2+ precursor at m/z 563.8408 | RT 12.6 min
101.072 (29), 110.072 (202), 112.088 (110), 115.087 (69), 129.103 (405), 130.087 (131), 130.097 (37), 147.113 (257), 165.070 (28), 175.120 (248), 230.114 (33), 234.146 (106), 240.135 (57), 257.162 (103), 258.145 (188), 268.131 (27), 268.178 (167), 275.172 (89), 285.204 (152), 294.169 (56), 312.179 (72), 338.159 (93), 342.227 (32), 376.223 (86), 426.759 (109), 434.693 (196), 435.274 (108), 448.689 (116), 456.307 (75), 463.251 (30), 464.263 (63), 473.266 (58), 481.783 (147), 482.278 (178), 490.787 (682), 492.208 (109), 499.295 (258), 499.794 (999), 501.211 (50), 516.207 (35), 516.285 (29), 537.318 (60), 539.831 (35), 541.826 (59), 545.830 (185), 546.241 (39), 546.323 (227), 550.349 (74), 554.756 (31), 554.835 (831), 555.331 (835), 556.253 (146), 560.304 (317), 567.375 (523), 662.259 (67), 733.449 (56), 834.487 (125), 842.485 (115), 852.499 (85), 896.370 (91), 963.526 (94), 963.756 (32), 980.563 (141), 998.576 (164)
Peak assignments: y1 +K at 147.113, y2 +Q at 275.172, y3 +T at 376.223, y4 +S at 463.251, y5 +P at 560.304, y8 +GPK at 842.485, y9 +R at 998.576, y9++ at 499.794, b2 +KR at 285.204, b3 +G at 342.227, b5 +PK at 567.375, b8 +PST at 852.499, b8++ at 426.759, b9 +Q at 980.563, b9++ at 490.787, y1-H2O at 129.103, y1-NH3 at 130.087, y2-H2O at 257.162, y2-NH3 at 258.145, b2-NH3 at 268.178, b5-NH3 at 550.349, b7-H2O at 733.449, b8-H2O at 834.487, b9-H2O++ at 481.783, b9-NH3++ at 482.278, precursor-H2O++ at 554.835, precursor-NH3++ at 555.331, internal TQ at 230.114, immonium Q at 101.072, immonium R-NH3 at 112.088
Proposed peptides:
- KRGPKPSTQK (prob. 99%)
Mass error: +4.6 ppm
Intensity explained: 69%
Bonds covered: 8 of 9
Species: Homo sapiens
Measured neutral mass: 1125.667 Da

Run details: The sample analysed here came from Homo sapiens. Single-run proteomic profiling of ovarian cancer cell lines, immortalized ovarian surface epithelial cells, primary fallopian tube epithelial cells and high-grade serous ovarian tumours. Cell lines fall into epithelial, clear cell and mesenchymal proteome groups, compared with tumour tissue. Proteolysis: trypsin. Tandem mass spectra were obtained by HCD.